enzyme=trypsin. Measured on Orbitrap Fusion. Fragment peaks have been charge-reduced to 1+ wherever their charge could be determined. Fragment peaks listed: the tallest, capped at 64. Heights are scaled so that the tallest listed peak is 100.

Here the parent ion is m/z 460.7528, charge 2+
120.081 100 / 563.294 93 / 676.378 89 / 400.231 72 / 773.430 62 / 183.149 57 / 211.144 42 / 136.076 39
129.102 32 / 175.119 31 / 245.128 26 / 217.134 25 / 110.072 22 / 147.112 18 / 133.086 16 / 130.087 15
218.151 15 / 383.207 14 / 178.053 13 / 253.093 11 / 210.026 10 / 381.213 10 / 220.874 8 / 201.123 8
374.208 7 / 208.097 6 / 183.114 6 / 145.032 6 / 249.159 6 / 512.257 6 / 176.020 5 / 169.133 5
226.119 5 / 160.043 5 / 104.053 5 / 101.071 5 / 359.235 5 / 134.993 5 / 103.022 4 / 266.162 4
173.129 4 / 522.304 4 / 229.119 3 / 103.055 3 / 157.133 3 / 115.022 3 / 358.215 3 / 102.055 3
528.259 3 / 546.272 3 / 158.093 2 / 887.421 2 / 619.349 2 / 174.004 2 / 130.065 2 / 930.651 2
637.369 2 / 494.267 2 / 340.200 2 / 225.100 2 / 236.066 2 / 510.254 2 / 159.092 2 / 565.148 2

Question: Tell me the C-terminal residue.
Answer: Arginine (R)

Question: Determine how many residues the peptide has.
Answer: 7 residues long.

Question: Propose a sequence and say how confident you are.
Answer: FPLYPQR
Confidence: 99%

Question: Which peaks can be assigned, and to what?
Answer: 120.081: F immonium, 563.294: y4, 676.378: y5, 400.231: y3, 773.430: y6, 183.149: internal PL-CO, 211.144: internal PL, 136.076: Y immonium, 175.119: y1, 245.128: b2, 217.134: a2, 383.207: y3-NH3, 374.208: internal PLY, 226.119: internal PQ, 101.071: Q immonium, 358.215: b3, 546.272: y4-NH3, 158.093: y1-NH3, 340.200: b3-H2O

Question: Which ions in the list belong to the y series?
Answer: y1, y3, y4, y5 and y6.

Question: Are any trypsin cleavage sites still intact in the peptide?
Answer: Count: 0.